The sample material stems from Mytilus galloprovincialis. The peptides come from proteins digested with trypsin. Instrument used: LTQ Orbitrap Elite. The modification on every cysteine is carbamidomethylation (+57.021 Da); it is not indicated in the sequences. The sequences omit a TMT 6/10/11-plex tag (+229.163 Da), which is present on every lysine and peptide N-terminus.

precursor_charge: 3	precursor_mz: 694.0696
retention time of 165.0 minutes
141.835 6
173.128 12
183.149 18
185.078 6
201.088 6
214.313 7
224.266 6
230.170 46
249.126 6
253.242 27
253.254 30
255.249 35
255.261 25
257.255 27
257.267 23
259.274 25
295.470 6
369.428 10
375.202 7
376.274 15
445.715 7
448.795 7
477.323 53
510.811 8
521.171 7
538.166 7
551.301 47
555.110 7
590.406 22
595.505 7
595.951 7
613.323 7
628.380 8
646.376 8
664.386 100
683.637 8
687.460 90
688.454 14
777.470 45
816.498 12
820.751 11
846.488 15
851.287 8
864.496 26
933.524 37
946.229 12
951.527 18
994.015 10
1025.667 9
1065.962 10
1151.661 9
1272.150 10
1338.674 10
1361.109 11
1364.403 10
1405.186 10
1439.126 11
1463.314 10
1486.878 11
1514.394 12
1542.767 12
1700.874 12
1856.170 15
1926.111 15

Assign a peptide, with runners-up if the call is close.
{"SFSLLSSIEAEPITK": "very strong, 99%"}

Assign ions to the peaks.
internal-EA = 201.088; tag ion = 230.170; y1 = 376.274; y2 = 477.323; b3 = 551.301; y3 = 590.406; b4-H2O = 646.376; b4 = 664.386; y4 = 687.460; b5 = 777.470; y5 = 816.498; b6-H2O = 846.488; b6 = 864.496; b7-H2O = 933.524; b7 = 951.527

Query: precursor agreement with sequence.
Since the calculated m/z is 694.0696, the error works out to 0.0 ppm.

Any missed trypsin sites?
Zero.

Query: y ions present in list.
y1, y2, y3, y4 and y5.

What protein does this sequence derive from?
Vitellogenin domain-containing protein (MGAL_10B060088, A0A8B6F476), residues 2193 to 2207.